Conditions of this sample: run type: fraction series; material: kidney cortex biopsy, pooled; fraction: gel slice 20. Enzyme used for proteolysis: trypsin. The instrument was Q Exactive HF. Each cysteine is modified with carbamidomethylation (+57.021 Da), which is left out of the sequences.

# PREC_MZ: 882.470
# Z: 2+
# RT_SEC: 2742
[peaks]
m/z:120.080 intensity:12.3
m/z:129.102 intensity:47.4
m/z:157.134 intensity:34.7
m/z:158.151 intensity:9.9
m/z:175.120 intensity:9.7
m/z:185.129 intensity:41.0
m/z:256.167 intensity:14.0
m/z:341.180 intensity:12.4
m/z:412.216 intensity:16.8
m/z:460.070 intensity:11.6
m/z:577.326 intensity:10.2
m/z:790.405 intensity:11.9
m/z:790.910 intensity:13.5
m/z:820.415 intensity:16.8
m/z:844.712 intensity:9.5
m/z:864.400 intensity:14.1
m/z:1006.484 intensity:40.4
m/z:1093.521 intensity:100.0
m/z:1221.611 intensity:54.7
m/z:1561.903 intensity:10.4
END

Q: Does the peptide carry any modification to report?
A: No, none.

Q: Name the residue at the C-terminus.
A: That is arginine (R).

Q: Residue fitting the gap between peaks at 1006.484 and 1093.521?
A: The separation is 87.037, consistent with serine (S) at residue mass 87.032.

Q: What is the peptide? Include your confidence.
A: AIASSLKSWNETLTSR
Chance of being right: 99%

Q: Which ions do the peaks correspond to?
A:
157.134,a2
175.120,y1
185.129,b2
256.167,b3
412.216,b5-H2O
577.326,y5
790.405,y14^2
790.910,y14^2 iso1
820.415,y7
1006.484,y8
1093.521,y9
1221.611,y10

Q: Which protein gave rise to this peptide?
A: ATP synthase peripheral stalk subunit d, mitochondrial (ATP5PD, O75947), residues 26 to 41.

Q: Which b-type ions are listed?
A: b2 and b3.

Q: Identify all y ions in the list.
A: y1, y5, y7, y8, y9, y10 and y14.